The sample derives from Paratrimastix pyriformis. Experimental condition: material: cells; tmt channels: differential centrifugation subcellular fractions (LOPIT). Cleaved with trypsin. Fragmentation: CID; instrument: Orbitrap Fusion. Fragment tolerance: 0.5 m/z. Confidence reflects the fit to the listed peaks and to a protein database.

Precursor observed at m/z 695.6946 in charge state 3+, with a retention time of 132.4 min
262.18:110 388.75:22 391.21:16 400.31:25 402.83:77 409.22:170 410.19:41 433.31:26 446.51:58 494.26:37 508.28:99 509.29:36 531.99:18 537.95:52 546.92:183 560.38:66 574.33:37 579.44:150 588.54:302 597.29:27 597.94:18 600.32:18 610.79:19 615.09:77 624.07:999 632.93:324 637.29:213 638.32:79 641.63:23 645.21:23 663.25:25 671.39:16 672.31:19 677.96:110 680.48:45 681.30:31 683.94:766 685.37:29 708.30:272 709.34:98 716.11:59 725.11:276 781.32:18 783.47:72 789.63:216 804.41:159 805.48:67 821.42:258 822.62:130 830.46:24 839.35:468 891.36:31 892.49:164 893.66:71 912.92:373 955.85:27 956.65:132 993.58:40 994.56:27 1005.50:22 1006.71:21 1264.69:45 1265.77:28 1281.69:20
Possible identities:
1. [TMT6plex]-AVC[Carbamidomethyl]MISNSTAIAEVFSR [very high]
Modified residues: a TMT 6/10/11-plex tag on the N-terminus and carbamidomethylation on C3
Elemental formula: C86[13C]4H150N23[15N]O28S2
Precursor mass error: +1.1 ppm
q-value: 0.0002
Order not shown by the fragments: A1-V2, M4-I5, S16-R17
Ions assigned: [(262.18, "y2"), (400.31, "b2"), (409.22, "y3"), (410.19, "y3 isotope"), (508.28, "y4"), (509.29, "y4 isotope"), (546.92, "b8^2+"), (560.38, "b3"), (588.54, "b9-H2O^2+"), (597.29, "b9^2+"), (624.07, "b10-H2O^2+"), (632.93, "b10^2+"), (637.29, "y5"), (638.32, "y5 isotope"), (680.48, "b11-H2O^2+"), (708.30, "y6"), (709.34, "y6 isotope"), (725.11, "b12^2+"), (789.63, "b13^2+"), (804.41, "b5"), (805.48, "b5 isotope"), (821.42, "y7"), (839.35, "b14^2+"), (891.36, "b6"), (892.49, "y8"), (893.66, "y8 isotope"), (912.92, "b15^2+"), (993.58, "y9"), (994.56, "y9 isotope"), (1005.50, "b7"), (1264.69, "b10"), (1265.77, "b10 isotope"), (1281.69, "y12")]